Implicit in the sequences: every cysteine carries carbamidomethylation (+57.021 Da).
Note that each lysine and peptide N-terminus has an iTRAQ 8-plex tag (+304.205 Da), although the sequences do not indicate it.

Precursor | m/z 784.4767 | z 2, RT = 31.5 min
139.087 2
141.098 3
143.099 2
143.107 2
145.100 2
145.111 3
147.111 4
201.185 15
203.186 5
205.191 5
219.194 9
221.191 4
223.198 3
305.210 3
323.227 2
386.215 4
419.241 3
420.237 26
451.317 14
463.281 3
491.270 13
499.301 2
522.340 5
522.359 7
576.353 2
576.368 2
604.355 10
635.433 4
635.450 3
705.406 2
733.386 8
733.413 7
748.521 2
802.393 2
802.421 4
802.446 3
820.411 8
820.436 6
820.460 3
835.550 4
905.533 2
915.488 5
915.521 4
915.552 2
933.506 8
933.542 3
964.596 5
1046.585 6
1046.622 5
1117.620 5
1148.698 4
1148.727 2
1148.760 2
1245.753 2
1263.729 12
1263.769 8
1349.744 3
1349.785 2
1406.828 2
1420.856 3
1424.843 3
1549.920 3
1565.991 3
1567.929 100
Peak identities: 451.317 -> y1 +K; 522.359 -> y2 +A; 635.433 -> y3 +L; 748.521 -> y4 +L; 835.550 -> y5 +S; 964.596 -> y6 +E; 1148.727 -> y8 +AL; 420.237 -> b1 +D; 491.270 -> b2 +A; 604.355 -> b3 +L; 733.413 -> b4 +E; 820.436 -> b5 +S; 933.506 -> b6 +L; 1046.585 -> b7 +L; 1117.620 -> b8 +A; 802.421 -> b5-H2O; 915.521 -> b6-H2O; 463.281 -> a2; 576.368 -> a3; 705.406 -> a4; 305.210 -> cleaved tag
Candidate: DALESLLAK
Chance of being right: 99%
Not ruled out: none found
Mods: only the fixed ones; Matched intensity: 34%; Bond coverage: 8 of 8; Observed mass: 1566.939 Da; Order not shown by the fragments: none

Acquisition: The sample derives from Arachis hypogaea. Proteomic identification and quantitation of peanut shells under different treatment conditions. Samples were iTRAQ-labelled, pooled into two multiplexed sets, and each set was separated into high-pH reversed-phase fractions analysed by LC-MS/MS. Experimental condition: run type: fraction series; material: shell; extract: high-pH reversed-phase peptide fraction; itraq channels: mixed treatment conditions. The proteins were cleaved with trypsin. The mass spectrometer was TripleTOF 5600.